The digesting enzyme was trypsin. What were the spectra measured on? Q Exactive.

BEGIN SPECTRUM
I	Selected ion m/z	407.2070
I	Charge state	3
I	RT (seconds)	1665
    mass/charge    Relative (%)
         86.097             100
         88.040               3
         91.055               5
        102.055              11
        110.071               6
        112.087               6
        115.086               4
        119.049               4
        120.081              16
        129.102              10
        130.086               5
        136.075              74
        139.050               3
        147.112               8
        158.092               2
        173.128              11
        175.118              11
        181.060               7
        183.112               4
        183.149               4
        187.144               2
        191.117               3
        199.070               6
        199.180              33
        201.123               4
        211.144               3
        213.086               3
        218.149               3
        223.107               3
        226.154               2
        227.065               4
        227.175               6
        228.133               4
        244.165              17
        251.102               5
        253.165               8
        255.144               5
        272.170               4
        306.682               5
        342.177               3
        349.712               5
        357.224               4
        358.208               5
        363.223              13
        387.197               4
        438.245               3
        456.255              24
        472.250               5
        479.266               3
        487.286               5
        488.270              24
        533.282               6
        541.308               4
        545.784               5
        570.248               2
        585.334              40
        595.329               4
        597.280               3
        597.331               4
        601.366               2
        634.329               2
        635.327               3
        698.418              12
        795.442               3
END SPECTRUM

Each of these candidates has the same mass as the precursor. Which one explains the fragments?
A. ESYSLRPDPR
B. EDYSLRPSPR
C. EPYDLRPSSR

Answer: B
b and y ions that find a matching peak: 4 for A, 7 for B and 3 for C.

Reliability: 99%
Assigned peaks:
86.10,imm L/I
88.04,imm D
102.06,a1
112.09,imm R-17
136.08,imm Y
158.09,y1-17
173.13,internal-SL-28
175.12,y1
183.11,internal-SL-18
201.12,internal-SL
223.11,internal-YS-28
227.07,b2-18
251.10,internal-YS
255.14,y2-17
272.17,y2
306.68,y5^2+
342.18,y3-17
357.22,internal-SLR
363.22,y6^2+
438.25,y4-18
456.26,y4
479.27,y8-18^2+
488.27,y8^2+
545.78,y9^2+
595.33,y5-17
795.44,y7-17